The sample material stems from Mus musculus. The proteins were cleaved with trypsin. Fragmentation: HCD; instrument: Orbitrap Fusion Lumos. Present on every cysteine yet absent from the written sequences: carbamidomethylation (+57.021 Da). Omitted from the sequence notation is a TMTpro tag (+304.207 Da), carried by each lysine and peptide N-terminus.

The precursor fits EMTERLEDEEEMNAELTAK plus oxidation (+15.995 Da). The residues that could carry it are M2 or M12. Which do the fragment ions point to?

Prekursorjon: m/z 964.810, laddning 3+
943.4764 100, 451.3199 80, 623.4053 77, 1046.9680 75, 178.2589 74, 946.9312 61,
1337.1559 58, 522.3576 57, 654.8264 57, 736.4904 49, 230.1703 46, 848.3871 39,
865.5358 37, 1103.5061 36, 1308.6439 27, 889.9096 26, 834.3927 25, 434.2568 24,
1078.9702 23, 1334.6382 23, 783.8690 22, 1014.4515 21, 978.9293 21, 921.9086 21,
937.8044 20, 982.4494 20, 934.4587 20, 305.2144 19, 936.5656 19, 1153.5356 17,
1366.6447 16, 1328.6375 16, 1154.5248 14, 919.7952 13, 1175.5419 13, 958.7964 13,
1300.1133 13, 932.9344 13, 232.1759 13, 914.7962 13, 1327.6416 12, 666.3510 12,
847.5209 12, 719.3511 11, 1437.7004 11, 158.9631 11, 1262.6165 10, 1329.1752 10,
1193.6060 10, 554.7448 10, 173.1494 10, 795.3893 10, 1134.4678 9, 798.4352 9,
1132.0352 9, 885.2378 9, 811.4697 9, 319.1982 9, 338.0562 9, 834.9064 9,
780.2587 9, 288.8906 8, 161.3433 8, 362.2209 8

The modified residue is M12: EMTERLEDEEEM(ox)NAELTAK. The ions b8++ at 654.8264, b11++ at 848.3871 and b8 at 1308.6439 fit M12 and not M2.

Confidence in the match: very high, 99%
Peaks accounted for: intact tag 305.2144 | b1 434.2568 | y1 451.3199 | y2 522.3576 | y3 623.4053 | b8++ 654.8264 | b3 666.3510 | b9++ 719.3511 | y4 736.4904 | b10++ 783.8690 | b4 795.3893 | y5-H2O 847.5209 | b11++ 848.3871 | y5 865.5358 | b12++ 921.9086 | b5-NH3 934.4587 | y6 936.5656 | p-CH4SO+++ 943.4764 | p-H2O+++ 958.7964 | b13++ 978.9293 | b14++ 1014.4515 | b15++ 1078.9702 | b7 1193.6060 | b8 1308.6439 | b9 1437.7004